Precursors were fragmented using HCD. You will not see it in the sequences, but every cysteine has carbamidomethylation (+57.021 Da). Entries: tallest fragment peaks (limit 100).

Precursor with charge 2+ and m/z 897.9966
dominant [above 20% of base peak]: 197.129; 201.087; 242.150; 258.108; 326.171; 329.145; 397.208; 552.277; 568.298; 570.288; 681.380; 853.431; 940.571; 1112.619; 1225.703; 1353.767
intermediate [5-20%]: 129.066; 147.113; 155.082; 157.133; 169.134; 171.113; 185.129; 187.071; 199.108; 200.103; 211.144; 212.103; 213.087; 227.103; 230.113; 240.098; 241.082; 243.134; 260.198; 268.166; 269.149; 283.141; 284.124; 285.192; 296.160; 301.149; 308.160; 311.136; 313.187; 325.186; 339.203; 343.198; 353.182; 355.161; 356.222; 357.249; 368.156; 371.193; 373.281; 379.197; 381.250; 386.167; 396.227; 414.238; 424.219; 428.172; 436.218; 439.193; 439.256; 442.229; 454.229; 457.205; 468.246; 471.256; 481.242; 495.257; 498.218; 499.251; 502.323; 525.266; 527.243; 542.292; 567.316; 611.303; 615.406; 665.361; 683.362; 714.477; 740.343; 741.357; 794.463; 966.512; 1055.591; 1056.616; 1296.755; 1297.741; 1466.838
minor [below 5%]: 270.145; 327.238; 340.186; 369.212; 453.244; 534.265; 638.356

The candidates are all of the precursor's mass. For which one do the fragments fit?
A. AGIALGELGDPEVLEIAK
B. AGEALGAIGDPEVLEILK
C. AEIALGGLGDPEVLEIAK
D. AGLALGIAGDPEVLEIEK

Candidate B, AGEALGAIGDPEVLEILK.

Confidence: confident, 99%
Interpreted peaks: y1 = 147.11, y2 = 260.20, y3 = 373.28, y4 = 502.32, y5 = 615.41, y6 = 714.48, y8 = 940.57, y9 = 1055.59, y10 = 1112.62, y11 = 1225.70, y13 = 1353.77, y14 = 1466.84, b2 = 129.07, b3 = 258.11, b4 = 329.15, b5 = 442.23, b6 = 499.25, b7 = 570.29, b3-H2O = 240.10, b4-H2O = 311.14, b5-H2O = 424.22, b6-H2O = 481.24, b7-H2O = 552.28, b8-H2O = 665.36, a3 = 230.11, a4 = 301.15, a5 = 414.24, a6 = 471.26, a7 = 542.29, int(AL-CO) = 157.13, int(LG) = 171.11, int(AL) = 185.13, int(GE) = 187.07, int(PE-CO) = 199.11, int(EA) = 201.09, int(DP) = 213.09, int(PE) = 227.10, int(ALG) = 242.15, int(LE) = 243.13, int(PEV-H2O) = 308.16, int(ALGA) = 313.19, int(PEV) = 326.17, int(GEAL) = 371.19, int(PEVL) = 439.26, int(PEVLE) = 568.30, int(PEVLEI) = 681.38